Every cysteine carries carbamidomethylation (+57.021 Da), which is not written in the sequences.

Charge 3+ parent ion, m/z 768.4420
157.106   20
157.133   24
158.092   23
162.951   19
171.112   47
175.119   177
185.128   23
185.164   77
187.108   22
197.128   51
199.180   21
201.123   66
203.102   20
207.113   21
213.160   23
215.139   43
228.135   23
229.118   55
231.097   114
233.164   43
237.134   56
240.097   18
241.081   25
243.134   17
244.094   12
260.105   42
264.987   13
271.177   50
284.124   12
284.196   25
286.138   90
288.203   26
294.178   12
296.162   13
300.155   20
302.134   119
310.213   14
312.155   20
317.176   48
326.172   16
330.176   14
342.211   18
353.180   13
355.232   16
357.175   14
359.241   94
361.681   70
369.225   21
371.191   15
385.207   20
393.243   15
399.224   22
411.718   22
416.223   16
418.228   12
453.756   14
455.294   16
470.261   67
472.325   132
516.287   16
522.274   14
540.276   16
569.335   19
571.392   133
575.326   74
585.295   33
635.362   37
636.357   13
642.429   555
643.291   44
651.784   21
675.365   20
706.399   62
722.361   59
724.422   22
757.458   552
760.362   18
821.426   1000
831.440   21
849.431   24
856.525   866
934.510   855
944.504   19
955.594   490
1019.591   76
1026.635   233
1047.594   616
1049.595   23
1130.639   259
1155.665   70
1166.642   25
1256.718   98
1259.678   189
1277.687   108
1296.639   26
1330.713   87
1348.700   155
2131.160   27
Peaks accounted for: 175.119 is y1; 288.203 is y2; 359.241 is y3; 472.325 is y4; 571.392 is y5; 642.429 is y6; 757.458 is y7; 856.525 is y8; 955.594 is y9; 1026.635 is y10; 1155.665 is y11; 1256.718 is y12; 237.134 is b2; 522.274 is b4; 635.362 is b5; 706.399 is b6; 821.426 is b7; 934.510 is b8; 1047.594 is b9; 1277.687 is b11; 831.440 is b15 2+; 158.092 is y1-NH3; 271.177 is y2-NH3; 342.211 is y3-NH3; 455.294 is y4-NH3; 569.335 is y11-H2O 2+; 1130.639 is b10-H2O; 1259.678 is b11-H2O; 1330.713 is b12-H2O; 157.133 is internal LA-CO; 171.112 is internal AV; 185.128 is internal LA; 185.164 is internal VL-CO; 197.128 is internal LT-H2O; 201.123 is internal DL-CO; 203.102 is internal TE-CO; 213.160 is internal VL; 215.139 is internal LT; 229.118 is internal DL; 231.097 is internal TE; 243.134 is internal EL; 284.124 is internal TEA-H2O; 284.196 is internal AVL; 286.138 is internal VDA; 300.155 is internal LAD; 302.134 is internal TEA; 355.232 is internal AVLA; 385.207 is internal AVVD; 399.224 is internal EAVV
Best hit: VHRELADLLTEAVVDAVLAIR - 99%
Mods: none; Formula: C102H175N29O31; Precursor mass error: +1.4 ppm; Share of listed intensity explained: 85%; Backbone bonds with an ion: 18 of 20; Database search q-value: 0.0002

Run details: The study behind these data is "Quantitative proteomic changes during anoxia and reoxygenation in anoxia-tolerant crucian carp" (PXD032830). The study asks how the proteome of the anoxia-tolerant crucian carp responds to anoxia and reoxygenation. Brain, heart and liver from fish kept in normoxia, five days of anoxia, or five days of anoxia plus one day of reoxygenation (six fish per group) were analysed by label-free proteomics. Tissue lysis, acetone precipitation, reduction and alkylation, trypsin digestion, ZipTip C18 cleanup; nano-LC on a 50 cm PepMap C18 column with a Q Exactive, data-dependent top-10 HCD, label-free quantification. Sample details: organism: Carassius carassius. The peptides come from proteins digested with trypsin. The experiment used Q Exactive as its mass spectrometer.